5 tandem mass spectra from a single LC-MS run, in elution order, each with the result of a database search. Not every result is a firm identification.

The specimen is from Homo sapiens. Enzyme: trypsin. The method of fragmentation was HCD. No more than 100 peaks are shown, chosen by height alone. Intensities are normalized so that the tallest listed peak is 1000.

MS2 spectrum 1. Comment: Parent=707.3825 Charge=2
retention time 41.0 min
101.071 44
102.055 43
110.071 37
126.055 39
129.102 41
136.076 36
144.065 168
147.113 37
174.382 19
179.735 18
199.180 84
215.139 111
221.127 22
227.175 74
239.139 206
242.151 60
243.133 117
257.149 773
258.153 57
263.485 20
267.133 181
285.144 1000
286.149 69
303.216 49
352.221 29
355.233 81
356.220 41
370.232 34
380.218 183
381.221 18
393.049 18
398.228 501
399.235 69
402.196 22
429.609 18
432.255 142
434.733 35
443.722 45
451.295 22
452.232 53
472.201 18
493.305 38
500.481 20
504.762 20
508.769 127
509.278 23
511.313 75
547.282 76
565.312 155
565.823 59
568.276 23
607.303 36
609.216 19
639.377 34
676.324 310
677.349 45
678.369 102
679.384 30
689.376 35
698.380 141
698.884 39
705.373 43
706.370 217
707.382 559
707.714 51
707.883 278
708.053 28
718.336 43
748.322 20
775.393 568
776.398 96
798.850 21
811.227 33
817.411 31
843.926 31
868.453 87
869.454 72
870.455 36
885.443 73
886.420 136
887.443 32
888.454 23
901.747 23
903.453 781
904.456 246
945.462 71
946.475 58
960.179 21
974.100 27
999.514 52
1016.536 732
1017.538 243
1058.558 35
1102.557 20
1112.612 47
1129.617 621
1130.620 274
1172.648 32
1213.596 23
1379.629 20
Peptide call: [+42.0106]-EILLQVEDERK (prob. 99%)
Mods: acetylation on the N-terminus | Share of listed intensity explained: 80% | Residues the ladder does not order: E1-I2
What each peak is: y1 147.113; y2 303.216; y3 432.255; y4 547.282; y5 676.324; y6 775.393; y7 903.453; y7++ 452.232; y8 1016.536; y8++ 508.769; y9 1129.617; y9++ 565.312; b2 285.144; b3 398.228; b4 511.313; b5 639.377; y1-H2O 129.102; y7-H2O 885.443; y7-NH3 886.420; y7-NH3++ 443.722; y8-NH3 999.514; b2-H2O 267.133; b3-H2O 380.218; b4-H2O 493.305; a1 144.065; a2 257.149; a3 370.232; prec-H2O++ 698.380; prec++ 707.382; IL-CO internal 199.180; IL internal 227.175; LQ internal 242.151; ER-CO internal 258.153; ER internal 286.149; LLQ internal 355.233; QVED internal 472.201; Imm-Q 101.071; Imm-E 102.055; b3-H2O isotope 381.221; b3 isotope 399.235; prec-H2O++ isotope 698.884; prec++ isotope 707.883; y6 isotope 776.398; y7 isotope 904.456; y8 isotope 1017.538; y9 isotope 1130.620

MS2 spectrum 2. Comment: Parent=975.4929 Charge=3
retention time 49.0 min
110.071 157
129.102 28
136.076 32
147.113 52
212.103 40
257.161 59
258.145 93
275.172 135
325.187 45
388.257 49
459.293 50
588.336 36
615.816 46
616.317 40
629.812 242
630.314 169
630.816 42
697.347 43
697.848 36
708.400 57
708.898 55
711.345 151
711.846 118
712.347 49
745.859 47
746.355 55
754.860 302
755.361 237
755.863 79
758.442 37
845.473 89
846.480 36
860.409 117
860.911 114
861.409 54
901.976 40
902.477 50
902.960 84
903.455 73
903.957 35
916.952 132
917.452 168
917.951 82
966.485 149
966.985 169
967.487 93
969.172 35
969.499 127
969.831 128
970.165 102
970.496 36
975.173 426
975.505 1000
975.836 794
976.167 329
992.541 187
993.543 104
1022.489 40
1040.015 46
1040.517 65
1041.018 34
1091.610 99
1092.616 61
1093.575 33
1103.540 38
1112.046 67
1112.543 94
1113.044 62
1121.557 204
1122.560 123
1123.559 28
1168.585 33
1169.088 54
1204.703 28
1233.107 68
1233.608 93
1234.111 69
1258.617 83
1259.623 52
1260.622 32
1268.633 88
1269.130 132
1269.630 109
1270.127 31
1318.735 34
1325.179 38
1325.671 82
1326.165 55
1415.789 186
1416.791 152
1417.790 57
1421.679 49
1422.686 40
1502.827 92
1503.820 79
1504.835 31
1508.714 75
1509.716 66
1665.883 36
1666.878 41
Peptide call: DSAYNTRTIVHYSPNLVFSGIEAIQK at M+1 (prob. 90%)
Mods: none | Share of listed intensity explained: 96% | Residues the ladder does not order: D1-I9
What each peak is: y1 147.113; y2 275.172; y3 388.257; y4 459.293; y5 588.336; y7 758.442; y8 845.473; y9 992.541; y10 1091.610; y11 1204.703; y12 1318.735; y13 1415.789; y13++ 708.400; y14 1502.827; y15 1665.883; y16++ 901.976; b9 1022.489; b10 1121.557; b11 1258.617; b11++ 629.812; b12 1421.679; b12++ 711.345; b13 1508.714; b13++ 754.860; b15++ 860.409; b16++ 916.952; b17++ 966.485; b18++ 1040.015; b20++ 1112.046; b21++ 1168.585; b22++ 1233.107; b23++ 1268.633; b24++ 1325.179; y1-H2O 129.102; y2-H2O 257.161; y2-NH3 258.145; b10-H2O 1103.540; b13-H2O++ 745.859; prec-H2O+++ 969.172; prec-NH3+++ 969.499; prec+++ 975.173; PN internal 212.103; PNL internal 325.187; Imm-H 110.071; Imm-Y 136.076; b11++ isotope 630.314; b11++ 2nd isotope 630.816; y13++ isotope 708.898; b12++ isotope 711.846; b12++ 2nd isotope 712.347; b13-H2O++ isotope 746.355; b13++ isotope 755.361; b13++ 2nd isotope 755.863; y8 isotope 846.480; b15++ isotope 860.911; b15++ 2nd isotope 861.409; y16++ isotope 902.477; b16++ isotope 917.452; b16++ 2nd isotope 917.951; b17++ isotope 966.985; b17++ 2nd isotope 967.487; prec-NH3+++ isotope 969.831; prec-NH3+++ 2nd isotope 970.165; prec-NH3+++ 3rd isotope 970.496; prec+++ isotope 975.505; prec+++ 2nd isotope 975.836; prec+++ 3rd isotope 976.167; y9 isotope 993.543; b18++ isotope 1040.517; b18++ 2nd isotope 1041.018; y10 isotope 1092.616; b20++ isotope 1112.543; b20++ 2nd isotope 1113.044; b10 isotope 1122.560; b10 2nd isotope 1123.559; b21++ isotope 1169.088; b22++ isotope 1233.608; b22++ 2nd isotope 1234.111; b11 isotope 1259.623; b11 2nd isotope 1260.622; b23++ isotope 1269.130; b23++ 2nd isotope 1269.630; b23++ 3rd isotope 1270.127; b24++ isotope 1325.671; b24++ 2nd isotope 1326.165; y13 isotope 1416.791; y13 2nd isotope 1417.790; b12 isotope 1422.686; y14 isotope 1503.820; y14 2nd isotope 1504.835; b13 isotope 1509.716; y15 isotope 1666.878

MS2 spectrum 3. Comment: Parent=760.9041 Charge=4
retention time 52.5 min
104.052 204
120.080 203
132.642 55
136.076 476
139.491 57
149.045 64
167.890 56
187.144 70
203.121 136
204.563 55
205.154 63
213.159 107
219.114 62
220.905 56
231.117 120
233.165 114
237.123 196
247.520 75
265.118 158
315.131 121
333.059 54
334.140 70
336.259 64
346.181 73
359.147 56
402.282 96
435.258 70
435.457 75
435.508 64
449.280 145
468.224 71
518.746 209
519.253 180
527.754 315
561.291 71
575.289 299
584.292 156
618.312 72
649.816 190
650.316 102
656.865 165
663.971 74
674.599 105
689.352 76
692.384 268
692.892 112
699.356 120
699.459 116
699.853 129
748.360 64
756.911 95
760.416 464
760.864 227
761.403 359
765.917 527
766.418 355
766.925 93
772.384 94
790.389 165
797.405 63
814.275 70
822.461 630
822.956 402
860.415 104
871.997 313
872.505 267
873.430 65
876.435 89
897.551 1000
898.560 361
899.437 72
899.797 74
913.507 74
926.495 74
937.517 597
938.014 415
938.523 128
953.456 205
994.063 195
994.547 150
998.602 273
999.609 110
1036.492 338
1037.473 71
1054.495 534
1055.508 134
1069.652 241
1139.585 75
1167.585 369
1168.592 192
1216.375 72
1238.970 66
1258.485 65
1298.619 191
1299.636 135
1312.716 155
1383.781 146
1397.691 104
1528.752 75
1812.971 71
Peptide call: YTPRGAGSYTIMVLFADQATPTSPIRVK (prob. 99%)
Mods: none | Share of listed intensity explained: 76% | Residues the ladder does not order: Y1-T2, P3-G5, A6-S8, D17-Q18, P21-T22, S23-I25, R26-K28
What each peak is: y3 402.282; y6 699.459; y8 897.551; y8++ 449.280; y9 998.602; y10 1069.652; y12 1312.716; y12++ 656.865; y13 1383.781; y13++ 692.384; y14++ 765.917; y15++ 822.461; y16++ 871.997; y17++ 937.517; y18++ 994.063; b2 265.118; b5 575.289; b8 790.389; b9 953.456; b10 1054.495; b10++ 527.754; b11 1167.585; b11++ 584.292; b12 1298.619; b12++ 649.816; b13 1397.691; b13++ 699.356; y14-H2O++ 756.911; b8-H2O 772.384; b9-H2O++ 468.224; b10-H2O 1036.492; b10-NH3 1037.473; b10-H2O++ 518.746; a2 237.123; a11 1139.585; MV-CO internal 203.121; VL internal 213.159; FA internal 219.114; MV internal 231.117; ADQ internal 315.131; FAD internal 334.140; TIM internal 346.181; Imm-M 104.052; Imm-F 120.080; Imm-Y 136.076; b10-H2O++ isotope 519.253; b12++ isotope 650.316; b13++ isotope 699.853; y14++ isotope 766.418; y14++ 2nd isotope 766.925; y15++ isotope 822.956; y16++ isotope 872.505; y8 isotope 898.560; y17++ isotope 938.014; y17++ 2nd isotope 938.523; y9 isotope 999.609; b11 isotope 1168.592

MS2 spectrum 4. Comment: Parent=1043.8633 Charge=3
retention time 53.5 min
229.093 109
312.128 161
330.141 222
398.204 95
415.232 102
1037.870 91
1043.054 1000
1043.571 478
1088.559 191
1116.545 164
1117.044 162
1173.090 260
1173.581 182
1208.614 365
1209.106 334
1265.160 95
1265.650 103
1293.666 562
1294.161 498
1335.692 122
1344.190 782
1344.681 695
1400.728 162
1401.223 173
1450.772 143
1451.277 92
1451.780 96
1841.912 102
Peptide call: GGNTLTGLALNYIFEN[+0.9840]SFKPEAGSRTGVSK (prob. 80%) or GGNTLTGLALN[+0.9840]YIFENSFKPEAGSRTGVSK (prob. 10%)
Same sequence; the site is what is uncertain.
What each peak is, taking the likeliest candidate: y11 1088.559; y14 1450.772; y17 1841.912; y20++ 1116.545; y21++ 1173.090; y22++ 1208.614; y23++ 1265.160; y24++ 1293.666; y25++ 1344.190; y26++ 1400.728; b3 229.093; b4 330.141; y25-NH3++ 1335.692; b4-H2O 312.128; prec-H2O+++ 1037.870; y20++ isotope 1117.044; y22++ isotope 1209.106; y24++ isotope 1294.161; y25++ isotope 1344.681; y26++ isotope 1401.223; y14 isotope 1451.780

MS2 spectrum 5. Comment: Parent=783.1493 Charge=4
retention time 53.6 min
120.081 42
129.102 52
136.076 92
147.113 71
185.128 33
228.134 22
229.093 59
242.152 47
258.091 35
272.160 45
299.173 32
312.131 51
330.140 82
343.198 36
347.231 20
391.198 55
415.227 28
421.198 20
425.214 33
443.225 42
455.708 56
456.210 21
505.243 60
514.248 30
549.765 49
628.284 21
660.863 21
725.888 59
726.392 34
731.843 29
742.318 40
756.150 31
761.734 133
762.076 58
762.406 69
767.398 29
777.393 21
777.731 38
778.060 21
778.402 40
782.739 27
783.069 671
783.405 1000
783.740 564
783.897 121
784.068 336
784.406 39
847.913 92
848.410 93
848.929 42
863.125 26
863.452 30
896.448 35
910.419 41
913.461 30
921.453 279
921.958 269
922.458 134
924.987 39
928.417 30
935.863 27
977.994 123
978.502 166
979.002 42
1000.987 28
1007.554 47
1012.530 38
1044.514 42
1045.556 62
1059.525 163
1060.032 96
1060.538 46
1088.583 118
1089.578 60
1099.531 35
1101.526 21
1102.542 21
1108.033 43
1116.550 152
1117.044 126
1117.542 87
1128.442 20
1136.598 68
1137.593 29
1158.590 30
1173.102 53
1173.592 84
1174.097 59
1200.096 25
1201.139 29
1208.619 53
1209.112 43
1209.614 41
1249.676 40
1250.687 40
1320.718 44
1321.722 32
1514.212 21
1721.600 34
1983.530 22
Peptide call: GGNTLTGLALNYIFEN[+0.9840]SFKPEAGSRTGVSK (prob. 90%)
Mods: deamidation on N16 | Share of listed intensity explained: 41% | Residues the ladder does not order: G1-N3, T6-L8, E15-N16, S17-K19, P20-S29
What each peak is: y1 147.113; y11 1088.583; y14++ 725.888; y16++ 847.913; y17++ 921.453; y18++ 977.994; y19++ 1059.525; y20++ 1116.550; y21++ 1173.102; y22++ 1208.619; y25+++ 896.448; b3 229.093; b4 330.140; b5 443.225; b11 1012.530; y1-H2O 129.102; y20-NH3++ 1108.033; y22-NH3++ 1200.096; b4-H2O 312.131; b5-H2O 425.214; b9-H2O 767.398; b12-NH3 1158.590; a5 415.227; LA internal 185.128; LN internal 228.134; LTG internal 272.160; ALN internal 299.173; TGLA internal 343.198; LNY internal 391.198; Imm-F 120.081; Imm-Y 136.076; y14++ isotope 726.392; y16++ isotope 848.410; y17++ isotope 921.958; y17++ 2nd isotope 922.458; y18++ isotope 978.502; y18++ 2nd isotope 979.002; y19++ isotope 1060.032; y19++ 2nd isotope 1060.538; y11 isotope 1089.578; y20++ isotope 1117.044; y20++ 2nd isotope 1117.542; y22++ isotope 1209.112; y22++ 2nd isotope 1209.614